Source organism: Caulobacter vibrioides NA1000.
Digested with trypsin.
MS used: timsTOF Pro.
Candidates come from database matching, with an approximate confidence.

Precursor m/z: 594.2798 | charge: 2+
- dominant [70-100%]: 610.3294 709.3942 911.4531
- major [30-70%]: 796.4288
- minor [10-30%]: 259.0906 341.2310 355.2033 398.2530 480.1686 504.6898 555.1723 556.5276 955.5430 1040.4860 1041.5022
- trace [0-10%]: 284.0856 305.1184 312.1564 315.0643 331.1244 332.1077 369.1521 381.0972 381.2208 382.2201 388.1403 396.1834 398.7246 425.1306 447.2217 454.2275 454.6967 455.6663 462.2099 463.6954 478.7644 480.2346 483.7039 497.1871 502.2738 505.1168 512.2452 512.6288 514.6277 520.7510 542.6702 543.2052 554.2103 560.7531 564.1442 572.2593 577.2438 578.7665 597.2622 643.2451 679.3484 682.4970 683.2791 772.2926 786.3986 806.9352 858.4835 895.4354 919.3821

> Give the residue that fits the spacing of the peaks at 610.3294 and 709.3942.
The spacing of 99.0648 matches valine (V), whose residue mass is 99.0684.

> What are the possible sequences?
RLAGPDVSDEE
Estimated confidence: firm

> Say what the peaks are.
- 341.2310: b3
- 398.2530: b4
- 610.3294: b6
- 709.3942: b7
- 355.2033: b7^2
- 796.4288: b8
- 398.7246: b8^2
- 911.4531: b9
- 1040.4860: b10
- 520.7510: b10^2
- 259.0906: y2-H2O
- 772.2926: y7-H2O
- 381.2208: b4-NH3
- 447.2217: b9-H2O^2
- 512.2452: b10-NH3^2
- 312.1564: internal-PDV
- 332.1077: internal-SDE

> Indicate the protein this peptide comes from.
Lysozyme (spmX, A0A0H3C9Y4), residues 421 to 431.

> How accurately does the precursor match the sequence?
The error is -1.3 ppm relative to the theoretical m/z of 594.2806.

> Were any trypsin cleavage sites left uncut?
1 missed: after R1.